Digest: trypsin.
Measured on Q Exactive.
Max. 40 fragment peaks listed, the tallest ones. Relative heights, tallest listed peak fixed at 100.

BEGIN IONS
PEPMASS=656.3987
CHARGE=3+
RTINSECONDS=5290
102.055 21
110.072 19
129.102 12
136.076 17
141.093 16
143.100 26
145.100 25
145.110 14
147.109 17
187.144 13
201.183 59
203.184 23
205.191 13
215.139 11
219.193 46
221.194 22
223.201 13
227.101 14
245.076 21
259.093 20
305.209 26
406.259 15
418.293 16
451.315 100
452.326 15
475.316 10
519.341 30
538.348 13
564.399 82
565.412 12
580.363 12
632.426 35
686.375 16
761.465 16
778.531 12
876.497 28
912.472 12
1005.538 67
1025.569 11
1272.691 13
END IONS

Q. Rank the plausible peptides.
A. [iTRAQ8plex]-TLIEDEIATILK[iTRAQ8plex], very high, 99%

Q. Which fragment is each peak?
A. 451.32 = y1, 564.40 = y2, 1005.54 = b6, 632.43 = b3, 519.34 = b2, 876.50 = b5, 305.21 = tag ion, 102.06 = immonium E, 245.08 = internal-ED, 761.47 = b4, 406.26 = b1, 187.14 = internal-TI-CO, 1272.69 = b9-H2O, 778.53 = y4, 215.14 = internal-TI

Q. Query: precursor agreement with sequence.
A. Using the theoretical m/z of 656.4010, one obtains an error of -3.5 ppm.

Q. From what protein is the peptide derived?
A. Serine/threonine-protein kinase 3 (STK3, Q13188), residues 117 to 128.